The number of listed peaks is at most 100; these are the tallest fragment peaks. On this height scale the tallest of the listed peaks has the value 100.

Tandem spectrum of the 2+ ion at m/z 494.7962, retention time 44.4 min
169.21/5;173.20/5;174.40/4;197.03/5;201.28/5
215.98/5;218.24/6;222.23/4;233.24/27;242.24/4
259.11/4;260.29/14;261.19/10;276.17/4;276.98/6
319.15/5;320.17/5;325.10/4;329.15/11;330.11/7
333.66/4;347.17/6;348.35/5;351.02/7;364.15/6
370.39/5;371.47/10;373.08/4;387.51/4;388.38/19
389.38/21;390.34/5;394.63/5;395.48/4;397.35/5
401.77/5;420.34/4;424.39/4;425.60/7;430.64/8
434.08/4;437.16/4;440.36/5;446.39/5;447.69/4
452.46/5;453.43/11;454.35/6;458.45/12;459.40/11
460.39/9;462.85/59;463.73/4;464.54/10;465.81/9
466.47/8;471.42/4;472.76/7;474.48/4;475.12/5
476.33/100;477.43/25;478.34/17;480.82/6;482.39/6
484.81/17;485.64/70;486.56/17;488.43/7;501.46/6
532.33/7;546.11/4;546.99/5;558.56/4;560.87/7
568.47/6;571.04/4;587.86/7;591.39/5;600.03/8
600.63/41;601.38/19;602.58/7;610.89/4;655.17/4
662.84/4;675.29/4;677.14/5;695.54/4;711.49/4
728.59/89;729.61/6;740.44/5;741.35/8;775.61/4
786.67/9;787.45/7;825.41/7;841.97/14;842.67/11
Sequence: M(+15.99)IQVIQLK
Estimated probability: 99%
Chemical formula: C44H81N11O12S
Explained intensity: 33%
Cleavages seen: 6 of 7
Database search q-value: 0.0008
Order not fixed by the main ion series: M1-I2
Marked peaks:
260.29 → y_2
388.38 → y_3
501.46 → y_4
600.63 → y_5
728.59 → y_6
389.38 → b_3
488.43 → b_4
601.38 → b_5
842.67 → b_7
233.24 → a_2
371.47 → b_3-H2O or y_3-NH3
485.64 → parent-H2O++
390.34 → b_3 13C
602.58 → b_5 13C

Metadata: Source species: Bacteroides thetaiotaomicron. Enzyme used for proteolysis: trypsin. The spectra come from LTQ Orbitrap Classic, and fragmentation was by CID. Fragments were measured at unit resolution, so match them within 0.5 m/z.